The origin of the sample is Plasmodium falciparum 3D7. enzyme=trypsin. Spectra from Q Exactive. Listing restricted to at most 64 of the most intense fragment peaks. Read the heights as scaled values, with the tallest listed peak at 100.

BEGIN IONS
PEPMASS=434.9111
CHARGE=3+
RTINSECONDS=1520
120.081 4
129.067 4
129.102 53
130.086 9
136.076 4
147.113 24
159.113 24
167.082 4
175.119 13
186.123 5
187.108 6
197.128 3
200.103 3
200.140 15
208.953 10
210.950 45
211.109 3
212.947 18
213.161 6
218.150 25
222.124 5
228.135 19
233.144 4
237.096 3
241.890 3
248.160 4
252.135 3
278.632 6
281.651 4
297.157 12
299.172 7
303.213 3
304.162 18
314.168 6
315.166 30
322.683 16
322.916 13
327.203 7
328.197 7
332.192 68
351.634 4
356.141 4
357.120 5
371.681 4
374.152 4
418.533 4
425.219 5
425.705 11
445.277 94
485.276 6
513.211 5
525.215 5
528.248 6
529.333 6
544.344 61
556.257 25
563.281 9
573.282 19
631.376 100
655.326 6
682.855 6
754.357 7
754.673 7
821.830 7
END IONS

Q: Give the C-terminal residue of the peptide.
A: That is lysine (K).

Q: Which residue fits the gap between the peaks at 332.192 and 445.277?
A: The match is leucine or isoleucine (L/I): gap 113.085, residue mass 113.084.

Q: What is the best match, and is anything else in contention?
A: AKQMNVSVINAK
Posterior probability: 99%

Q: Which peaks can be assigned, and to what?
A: 631.376 = y6, 445.277 = y4, 332.192 = y3, 544.344 = y5, 129.102 = y1-18, 315.166 = y3-17, 218.150 = y2, 556.257 = b5-17, 159.113 = internal-VS-28, 147.113 = y1, 573.282 = b5, 228.135 = internal-IN, 200.140 = b2, 130.086 = y1-17, 328.197 = b3, 327.203 = internal-VIN, 299.172 = internal-INA, 278.632 = b5-17^2, 187.108 = internal-VS, 655.326 = b6-17, 213.161 = internal-VI, 371.681 = b7-17^2, 374.152 = internal-QMN

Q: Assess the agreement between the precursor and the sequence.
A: With a calculated m/z of 434.9115, the error comes to -0.8 ppm.

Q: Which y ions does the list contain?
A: y1, y2, y3, y4, y5 and y6.

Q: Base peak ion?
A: mz=631.376; ion=y6; description=the last 6 residues (SVINAK), charge 1+